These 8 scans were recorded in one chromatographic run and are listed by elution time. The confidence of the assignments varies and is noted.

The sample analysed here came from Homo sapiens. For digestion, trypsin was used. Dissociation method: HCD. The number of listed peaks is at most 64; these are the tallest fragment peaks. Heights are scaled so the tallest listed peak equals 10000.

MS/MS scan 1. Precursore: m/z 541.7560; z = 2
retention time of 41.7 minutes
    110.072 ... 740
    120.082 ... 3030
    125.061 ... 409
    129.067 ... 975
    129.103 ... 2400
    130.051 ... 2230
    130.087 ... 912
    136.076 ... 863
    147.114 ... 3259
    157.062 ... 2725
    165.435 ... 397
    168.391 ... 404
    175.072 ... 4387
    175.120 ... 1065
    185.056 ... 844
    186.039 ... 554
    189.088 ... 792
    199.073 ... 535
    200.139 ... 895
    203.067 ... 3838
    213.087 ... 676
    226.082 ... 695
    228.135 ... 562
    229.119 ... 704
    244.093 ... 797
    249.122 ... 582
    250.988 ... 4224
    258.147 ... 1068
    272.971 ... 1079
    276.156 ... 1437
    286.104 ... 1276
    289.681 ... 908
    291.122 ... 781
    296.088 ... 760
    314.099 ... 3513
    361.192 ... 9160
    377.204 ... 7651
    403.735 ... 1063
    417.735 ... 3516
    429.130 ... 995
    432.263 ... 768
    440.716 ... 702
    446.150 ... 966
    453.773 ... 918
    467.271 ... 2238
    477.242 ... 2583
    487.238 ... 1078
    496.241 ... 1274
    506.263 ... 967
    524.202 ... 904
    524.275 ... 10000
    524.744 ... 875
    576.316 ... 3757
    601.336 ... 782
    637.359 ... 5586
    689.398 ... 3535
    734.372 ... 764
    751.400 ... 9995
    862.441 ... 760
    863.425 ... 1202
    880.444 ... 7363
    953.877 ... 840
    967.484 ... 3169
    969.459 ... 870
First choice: N(+0.98)SENIFTEK - confident
Formula: C46H71N11O19
Source protein: Dynein axonemal assembly factor 4 (DNAAF4, Q8WXU2)
Measured neutral mass: 1081.497 Da
Order taken from the database: none
Peak identities:
m/z 120.082: imm(F)
m/z 129.103: y1-H2O
m/z 130.087: y1-NH3
m/z 147.114: y1
m/z 175.072: a2
m/z 185.056: b2-H2O
m/z 186.039: b2-NH3
m/z 200.139: int(NI-CO)
m/z 203.067: b2
m/z 226.082: int(EN-H2O)
m/z 228.135: int(NI)
m/z 244.093: int(EN)
m/z 249.122: int(FT)
m/z 258.147: y2-H2O
m/z 276.156: y2
m/z 314.099: b3-H2O
m/z 377.204: y3
m/z 429.130: b4-NH3
m/z 440.716: y7 2+
m/z 446.150: b4
m/z 506.263: y4-H2O
m/z 524.275: y4
m/z 637.359: y5
m/z 734.372: y6-NH3
m/z 751.400: y6
m/z 862.441: y7-H2O
m/z 863.425: y7-NH3
m/z 880.444: y7
m/z 967.484: y8

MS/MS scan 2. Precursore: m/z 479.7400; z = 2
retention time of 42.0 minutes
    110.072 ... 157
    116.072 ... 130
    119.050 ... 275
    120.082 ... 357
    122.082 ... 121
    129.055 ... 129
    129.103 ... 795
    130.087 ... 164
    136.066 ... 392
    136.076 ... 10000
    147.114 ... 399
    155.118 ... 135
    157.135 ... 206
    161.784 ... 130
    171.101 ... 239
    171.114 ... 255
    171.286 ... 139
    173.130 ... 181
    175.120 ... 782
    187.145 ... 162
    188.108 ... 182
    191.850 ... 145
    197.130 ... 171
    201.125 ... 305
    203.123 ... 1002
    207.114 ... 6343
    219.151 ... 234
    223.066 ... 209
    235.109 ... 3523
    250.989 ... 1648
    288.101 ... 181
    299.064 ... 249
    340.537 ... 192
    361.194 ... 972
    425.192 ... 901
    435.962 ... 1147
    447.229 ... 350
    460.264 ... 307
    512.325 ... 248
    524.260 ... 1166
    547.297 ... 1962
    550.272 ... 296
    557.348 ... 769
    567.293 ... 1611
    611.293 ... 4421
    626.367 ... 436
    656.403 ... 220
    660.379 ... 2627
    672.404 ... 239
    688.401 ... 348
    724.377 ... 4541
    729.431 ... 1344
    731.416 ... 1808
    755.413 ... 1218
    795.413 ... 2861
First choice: YALSVMM(+15.99)K - possible; or YALSVM(+15.99)MK - possible
These differ only in where the modification sits.
Source protein: Dynein axonemal assembly factor 4 (DNAAF4, Q8WXU2)
Measured neutral mass: 957.465 Da
Peak identities (top candidate):
m/z 129.103: y1-H2O
m/z 130.087: y1-NH3
m/z 136.076: imm(Y)
m/z 147.114: y1
m/z 173.130: int(LS-CO)
m/z 201.125: int(LS)
m/z 207.114: a2
m/z 235.109: b2
m/z 361.194: y3-CH4SO
m/z 425.192: y3
m/z 460.264: y4-CH4SO
m/z 524.260: y4
m/z 547.297: y5-CH4SO
m/z 611.293: y5
m/z 660.379: y6-CH4SO
m/z 724.377: y6
m/z 731.416: y7-CH4SO
m/z 795.413: y7

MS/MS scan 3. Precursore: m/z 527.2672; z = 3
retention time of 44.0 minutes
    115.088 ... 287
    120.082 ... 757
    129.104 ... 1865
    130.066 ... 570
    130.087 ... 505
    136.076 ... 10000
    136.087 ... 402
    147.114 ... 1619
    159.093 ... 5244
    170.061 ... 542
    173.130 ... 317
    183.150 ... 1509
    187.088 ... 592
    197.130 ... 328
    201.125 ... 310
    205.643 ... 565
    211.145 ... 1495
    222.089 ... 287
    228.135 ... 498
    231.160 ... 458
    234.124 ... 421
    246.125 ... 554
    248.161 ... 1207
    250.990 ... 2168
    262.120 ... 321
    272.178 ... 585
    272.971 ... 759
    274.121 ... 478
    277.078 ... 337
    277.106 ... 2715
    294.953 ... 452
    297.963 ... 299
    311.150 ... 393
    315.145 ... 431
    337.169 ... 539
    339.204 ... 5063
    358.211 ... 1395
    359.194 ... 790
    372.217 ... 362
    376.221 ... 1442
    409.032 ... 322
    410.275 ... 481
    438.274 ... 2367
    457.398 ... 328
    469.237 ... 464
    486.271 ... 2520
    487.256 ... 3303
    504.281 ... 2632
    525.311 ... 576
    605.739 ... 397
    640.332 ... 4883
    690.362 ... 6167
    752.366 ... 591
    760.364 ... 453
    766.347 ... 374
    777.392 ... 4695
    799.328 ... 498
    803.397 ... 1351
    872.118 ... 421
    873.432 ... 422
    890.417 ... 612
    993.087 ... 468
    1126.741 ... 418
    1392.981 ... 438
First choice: PLQVSDYSWQQTK - confident
Formula: C71H106N18O23
Source protein: Dynein axonemal assembly factor 4 (DNAAF4, Q8WXU2)
Measured neutral mass: 1578.780 Da
Order taken from the database: P1-L2
Peak identities:
m/z 129.104: y1-H2O
m/z 130.087: y1-NH3
m/z 136.076: imm(Y)
m/z 147.114: y1
m/z 159.093: imm(W)
m/z 183.150: a2
m/z 211.145: b2
m/z 228.135: int(QV)
m/z 246.125: int(SW-CO)
m/z 248.161: y2
m/z 274.121: int(SW)
m/z 315.145: int(WQ)
m/z 337.169: y5-NH3 2+
m/z 339.204: b3
m/z 358.211: y3-H2O
m/z 359.194: y3-NH3
m/z 376.221: y3
m/z 410.275: a4
m/z 438.274: b4
m/z 486.271: y4-H2O
m/z 487.256: y4-NH3
m/z 504.281: y4
m/z 525.311: b5
m/z 640.332: b6
m/z 690.362: y5
m/z 760.364: y6-NH3
m/z 777.392: y6
m/z 803.397: b7

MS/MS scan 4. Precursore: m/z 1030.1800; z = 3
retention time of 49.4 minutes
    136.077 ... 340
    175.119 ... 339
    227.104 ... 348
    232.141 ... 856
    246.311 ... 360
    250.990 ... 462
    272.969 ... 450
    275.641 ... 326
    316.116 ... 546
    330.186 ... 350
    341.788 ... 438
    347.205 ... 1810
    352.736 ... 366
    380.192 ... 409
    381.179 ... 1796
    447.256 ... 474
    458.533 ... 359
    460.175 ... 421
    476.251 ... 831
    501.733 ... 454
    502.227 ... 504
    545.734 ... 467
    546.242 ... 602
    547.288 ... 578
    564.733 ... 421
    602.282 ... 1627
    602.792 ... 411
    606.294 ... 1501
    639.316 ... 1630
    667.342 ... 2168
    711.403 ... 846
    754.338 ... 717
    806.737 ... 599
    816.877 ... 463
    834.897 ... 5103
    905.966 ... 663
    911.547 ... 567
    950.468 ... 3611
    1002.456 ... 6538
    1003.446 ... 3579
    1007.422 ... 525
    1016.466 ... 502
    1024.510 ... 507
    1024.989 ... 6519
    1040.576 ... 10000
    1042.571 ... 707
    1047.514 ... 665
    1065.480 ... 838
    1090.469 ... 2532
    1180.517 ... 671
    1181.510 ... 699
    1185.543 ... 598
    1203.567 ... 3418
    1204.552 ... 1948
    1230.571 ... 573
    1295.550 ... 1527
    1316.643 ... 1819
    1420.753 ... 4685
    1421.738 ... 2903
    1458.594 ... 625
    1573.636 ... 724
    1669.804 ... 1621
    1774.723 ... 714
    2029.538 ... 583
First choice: VNRLLDSLEPPGEPGPSTNIPENDTVDGR - probable
Formula: C130H210N38O49
Source protein: Protein TFG (TFG, Q92734)
Measured neutral mass: 3087.518 Da
Order taken from the database: V1-L8, P10-E13, P14-I20, P21-D24, T25-D27
Peak identities:
m/z 175.119: y1
m/z 227.104: int(EP)
m/z 232.141: y2
m/z 347.205: b6-H2O 2+
m/z 381.179: int(EPPG)
m/z 501.733: y9 2+
m/z 547.288: y5
m/z 606.294: y11-H2O 2+
m/z 834.897: y16 2+
m/z 911.547: b8
m/z 1002.456: y9
m/z 1016.466: y20-NH3 2+
m/z 1024.510: p-NH3 3+
m/z 1024.989: y20 2+
m/z 1040.576: b9
m/z 1420.753: b13

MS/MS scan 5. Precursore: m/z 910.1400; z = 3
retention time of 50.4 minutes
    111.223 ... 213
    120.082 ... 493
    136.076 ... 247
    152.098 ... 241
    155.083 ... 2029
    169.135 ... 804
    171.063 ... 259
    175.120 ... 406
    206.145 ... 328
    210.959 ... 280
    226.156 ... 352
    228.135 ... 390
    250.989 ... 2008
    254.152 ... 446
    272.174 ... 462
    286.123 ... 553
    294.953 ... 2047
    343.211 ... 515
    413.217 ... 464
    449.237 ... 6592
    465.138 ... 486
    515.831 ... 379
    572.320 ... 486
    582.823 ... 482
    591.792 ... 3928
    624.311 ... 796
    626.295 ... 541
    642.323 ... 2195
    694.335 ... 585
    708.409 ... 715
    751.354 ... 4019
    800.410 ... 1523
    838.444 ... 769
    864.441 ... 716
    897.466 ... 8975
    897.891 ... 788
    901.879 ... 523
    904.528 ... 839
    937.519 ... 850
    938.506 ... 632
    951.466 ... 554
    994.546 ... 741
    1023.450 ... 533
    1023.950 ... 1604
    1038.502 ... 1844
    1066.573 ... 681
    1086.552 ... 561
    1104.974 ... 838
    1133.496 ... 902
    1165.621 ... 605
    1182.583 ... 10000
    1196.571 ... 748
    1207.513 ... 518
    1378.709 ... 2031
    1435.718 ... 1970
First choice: AVQGGGATPVVGAVQ(+0.98)GPVPGMPPMTQAPR - likely; or AVQGGGATPVVGAVQGPVPGMPPMTQAPR via the M+1 peak - unlikely
Deamidation and a 13C precursor both add about 1 Da.
Source protein: U1 small nuclear ribonucleoprotein A (SNRPA, P09012)
Measured neutral mass: 2727.398 Da
Peak identities (top candidate):
m/z 155.083: int(GP)
m/z 175.120: y1
m/z 228.135: int(VQ)
m/z 254.152: int(GPV)
m/z 272.174: y2
m/z 286.123: int(PGM)
m/z 343.211: y3
m/z 413.217: b5
m/z 449.237: y8 2+
m/z 572.320: y5
m/z 591.792: y11 2+
m/z 624.311: b8-H2O
m/z 642.323: b8
m/z 800.410: y7
m/z 838.444: b10
m/z 897.466: y8
m/z 937.519: b11
m/z 994.546: b12
m/z 1182.583: y11
m/z 1378.709: y13
m/z 1435.718: y14

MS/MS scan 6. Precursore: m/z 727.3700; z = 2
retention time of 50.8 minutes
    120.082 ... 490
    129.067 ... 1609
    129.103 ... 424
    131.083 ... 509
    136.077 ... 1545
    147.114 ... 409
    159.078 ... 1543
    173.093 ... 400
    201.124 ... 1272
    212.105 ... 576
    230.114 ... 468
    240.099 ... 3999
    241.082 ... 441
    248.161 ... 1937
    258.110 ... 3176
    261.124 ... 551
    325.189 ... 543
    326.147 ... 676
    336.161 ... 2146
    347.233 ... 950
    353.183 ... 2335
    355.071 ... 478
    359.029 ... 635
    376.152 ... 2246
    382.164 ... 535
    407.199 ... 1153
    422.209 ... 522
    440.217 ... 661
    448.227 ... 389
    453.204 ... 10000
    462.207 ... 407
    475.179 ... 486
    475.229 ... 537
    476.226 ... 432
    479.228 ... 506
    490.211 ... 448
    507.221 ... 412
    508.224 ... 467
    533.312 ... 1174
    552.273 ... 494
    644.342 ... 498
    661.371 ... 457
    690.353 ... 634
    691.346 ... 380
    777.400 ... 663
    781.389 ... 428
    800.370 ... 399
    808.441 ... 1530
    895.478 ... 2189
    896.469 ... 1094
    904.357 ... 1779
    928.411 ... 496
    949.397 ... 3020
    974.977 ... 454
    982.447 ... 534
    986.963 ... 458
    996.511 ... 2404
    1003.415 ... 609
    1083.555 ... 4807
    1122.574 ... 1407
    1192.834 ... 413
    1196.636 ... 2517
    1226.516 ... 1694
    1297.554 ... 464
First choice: EQLSTSFQWVTK - confident
Formula: C66H100N16O21
Source protein: Serine/threonine-protein kinase PLK2 (PLK2, Q9NYY3)
Measured neutral mass: 1452.725 Da
Order taken from the database: E1-Q2
Peak identities:
m/z 120.082: imm(F)
m/z 129.103: y1-H2O
m/z 147.114: y1
m/z 230.114: a2
m/z 240.099: b2-H2O
m/z 241.082: b2-NH3
m/z 248.161: y2
m/z 258.110: b2
m/z 347.233: y3
m/z 353.183: b3-H2O
m/z 440.217: b4-H2O
m/z 533.312: y4
m/z 644.342: y5-NH3
m/z 661.371: y5
m/z 808.441: y6
m/z 895.478: y7
m/z 996.511: y8
m/z 1083.555: y9
m/z 1196.636: y10

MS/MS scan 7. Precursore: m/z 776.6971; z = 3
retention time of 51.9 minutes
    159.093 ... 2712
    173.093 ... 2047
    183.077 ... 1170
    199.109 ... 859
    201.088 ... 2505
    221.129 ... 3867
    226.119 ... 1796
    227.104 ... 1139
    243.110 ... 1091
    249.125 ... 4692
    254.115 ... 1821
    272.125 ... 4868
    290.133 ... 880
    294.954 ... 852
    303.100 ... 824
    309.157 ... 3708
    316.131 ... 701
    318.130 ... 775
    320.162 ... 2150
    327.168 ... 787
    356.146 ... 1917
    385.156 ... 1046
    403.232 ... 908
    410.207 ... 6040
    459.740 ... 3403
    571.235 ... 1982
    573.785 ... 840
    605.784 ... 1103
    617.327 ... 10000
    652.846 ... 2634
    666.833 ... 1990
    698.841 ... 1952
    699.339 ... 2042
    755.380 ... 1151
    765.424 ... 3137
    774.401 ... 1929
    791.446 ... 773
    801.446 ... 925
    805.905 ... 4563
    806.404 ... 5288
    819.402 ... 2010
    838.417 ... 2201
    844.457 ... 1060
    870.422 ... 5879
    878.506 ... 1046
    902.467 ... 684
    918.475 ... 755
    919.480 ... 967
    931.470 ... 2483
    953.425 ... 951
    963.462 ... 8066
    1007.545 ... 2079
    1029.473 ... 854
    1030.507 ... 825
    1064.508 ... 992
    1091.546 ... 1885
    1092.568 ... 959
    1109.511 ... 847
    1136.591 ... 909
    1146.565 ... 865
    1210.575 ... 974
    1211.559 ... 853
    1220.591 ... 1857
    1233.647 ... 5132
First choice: EAAMWETLSVTGVDKEM(+15.99)MQR - possible; or EAAMWETLSVTGVDKEMM(+15.99)QR - possible
These differ only in where the modification sits.
Source protein: Dynein axonemal assembly factor 4 (DNAAF4, Q8WXU2)
Measured neutral mass: 2327.069 Da
Peak identities (top candidate):
m/z 159.093: imm(W)
m/z 173.093: a2
m/z 183.077: b2-H2O
m/z 201.088: b2
m/z 254.115: b3-H2O
m/z 272.125: b3
m/z 385.156: b4-H2O
m/z 571.235: b5-H2O
m/z 573.785: y10-CH4SO 2+
m/z 605.784: y10 2+
m/z 666.833: y12-CH4SO 2+
m/z 698.841: y12 2+
m/z 699.339: y12 2+ isotope
m/z 755.380: y13 2+
m/z 774.401: y6-CH4SO
m/z 805.905: y14 2+
m/z 806.404: y14 2+ isotope
m/z 870.422: y15 2+
m/z 931.470: y16-CH4SO 2+
m/z 953.425: y7
m/z 963.462: y16 2+
m/z 1064.508: y18 2+
m/z 1109.511: y9
m/z 1146.565: y10-CH4SO
m/z 1210.575: y10

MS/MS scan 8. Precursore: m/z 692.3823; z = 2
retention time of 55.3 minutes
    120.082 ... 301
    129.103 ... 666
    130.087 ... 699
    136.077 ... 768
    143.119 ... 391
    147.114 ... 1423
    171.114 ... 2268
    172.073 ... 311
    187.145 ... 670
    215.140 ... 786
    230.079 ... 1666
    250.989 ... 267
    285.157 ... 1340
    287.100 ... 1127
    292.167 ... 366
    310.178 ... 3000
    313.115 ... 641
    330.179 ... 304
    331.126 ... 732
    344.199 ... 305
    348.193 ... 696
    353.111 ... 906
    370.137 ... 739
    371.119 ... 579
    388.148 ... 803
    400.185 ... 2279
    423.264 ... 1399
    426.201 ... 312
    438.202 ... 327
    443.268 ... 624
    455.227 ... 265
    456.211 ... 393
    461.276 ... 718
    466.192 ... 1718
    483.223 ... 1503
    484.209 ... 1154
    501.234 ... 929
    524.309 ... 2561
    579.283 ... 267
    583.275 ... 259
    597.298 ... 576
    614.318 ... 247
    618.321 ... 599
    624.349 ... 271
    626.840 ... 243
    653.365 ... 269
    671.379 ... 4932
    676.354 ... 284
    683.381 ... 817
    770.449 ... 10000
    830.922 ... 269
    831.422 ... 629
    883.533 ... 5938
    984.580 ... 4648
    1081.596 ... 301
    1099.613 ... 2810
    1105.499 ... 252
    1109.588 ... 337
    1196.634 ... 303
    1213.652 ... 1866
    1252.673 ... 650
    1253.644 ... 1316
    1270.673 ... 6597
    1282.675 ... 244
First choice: IGNDTIVFTLYK - confident
Formula: C65H102N14O19
Source protein: Dynein axonemal assembly factor 4 (DNAAF4, Q8WXU2)
Measured neutral mass: 1382.750 Da
Order taken from the database: none
Peak identities:
m/z 120.082: imm(F)
m/z 129.103: y1-H2O
m/z 130.087: y1-NH3
m/z 136.077: imm(Y)
m/z 143.119: a2
m/z 147.114: y1
m/z 171.114: b2
m/z 172.073: int(GN)
m/z 187.145: int(TI-CO)
m/z 215.140: int(TI)
m/z 230.079: int(ND)
m/z 285.157: b3
m/z 287.100: int(GND)
m/z 292.167: y2-H2O
m/z 310.178: y2
m/z 313.115: int(NDT-H2O)
m/z 331.126: int(NDT)
m/z 348.193: int(VFT)
m/z 388.148: int(GNDT)
m/z 400.185: b4
m/z 423.264: y3
m/z 461.276: int(TIVF)
m/z 483.223: b5-H2O
m/z 484.209: b5-NH3
m/z 501.234: b5
m/z 524.309: y4
m/z 614.318: b6
m/z 626.840: y11-H2O 2+
m/z 653.365: y5-H2O
m/z 671.379: y5
m/z 683.381: p-H2O 2+
m/z 770.449: y6
m/z 883.533: y7
m/z 984.580: y8
m/z 1081.596: y9-H2O
m/z 1099.613: y9
m/z 1196.634: y10-NH3
m/z 1213.652: y10
m/z 1252.673: y11-H2O
m/z 1253.644: y11-NH3
m/z 1270.673: y11